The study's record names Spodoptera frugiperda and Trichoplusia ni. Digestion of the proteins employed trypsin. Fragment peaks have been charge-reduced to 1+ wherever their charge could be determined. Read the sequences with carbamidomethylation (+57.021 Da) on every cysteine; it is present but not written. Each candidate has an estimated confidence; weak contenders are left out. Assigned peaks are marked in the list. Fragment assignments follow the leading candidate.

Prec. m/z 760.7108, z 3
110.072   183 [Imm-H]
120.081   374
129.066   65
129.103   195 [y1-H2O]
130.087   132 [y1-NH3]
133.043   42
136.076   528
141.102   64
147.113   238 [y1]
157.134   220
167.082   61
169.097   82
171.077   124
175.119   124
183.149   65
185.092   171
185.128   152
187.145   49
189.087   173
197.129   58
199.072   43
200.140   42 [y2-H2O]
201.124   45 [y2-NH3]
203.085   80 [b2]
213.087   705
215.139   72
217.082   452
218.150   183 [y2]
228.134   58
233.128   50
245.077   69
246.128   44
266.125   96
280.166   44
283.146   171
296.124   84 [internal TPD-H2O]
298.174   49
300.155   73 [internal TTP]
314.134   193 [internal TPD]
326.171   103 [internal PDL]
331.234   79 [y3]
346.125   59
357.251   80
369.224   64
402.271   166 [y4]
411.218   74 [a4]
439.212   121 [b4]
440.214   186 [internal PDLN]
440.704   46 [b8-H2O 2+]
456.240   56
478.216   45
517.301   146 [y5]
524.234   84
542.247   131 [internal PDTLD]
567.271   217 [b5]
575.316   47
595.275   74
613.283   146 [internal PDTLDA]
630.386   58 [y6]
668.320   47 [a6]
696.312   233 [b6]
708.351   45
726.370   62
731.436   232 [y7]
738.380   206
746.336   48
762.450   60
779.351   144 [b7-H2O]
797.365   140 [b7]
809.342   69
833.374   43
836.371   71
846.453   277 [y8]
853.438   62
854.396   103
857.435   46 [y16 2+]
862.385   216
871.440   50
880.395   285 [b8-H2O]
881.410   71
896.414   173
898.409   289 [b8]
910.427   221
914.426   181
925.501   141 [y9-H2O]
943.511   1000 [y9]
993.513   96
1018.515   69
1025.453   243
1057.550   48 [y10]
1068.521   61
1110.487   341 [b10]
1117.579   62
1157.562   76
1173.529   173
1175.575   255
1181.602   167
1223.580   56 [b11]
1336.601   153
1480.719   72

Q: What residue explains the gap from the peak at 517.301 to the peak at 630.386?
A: The residue mass of leucine or isoleucine (L/I) is 113.084, which matches the gap of 113.085.

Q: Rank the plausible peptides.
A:
1. MAVHQETTPDLNPDTLDALAK (99%)

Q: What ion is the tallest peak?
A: It is y9 at m/z 943.511: the last 9 residues (PDTLDALAK), charge 1+.

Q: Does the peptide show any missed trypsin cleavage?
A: No site was missed.

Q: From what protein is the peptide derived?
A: Programmed cell death 6-interacting protein (LOC118270106, A0A9R0D651, Spodoptera frugiperda), residues 165 to 185; it is shared, with other genes numbering 1.

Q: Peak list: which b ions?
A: b2, b4, b5, b6, b7, b8, b10 and b11.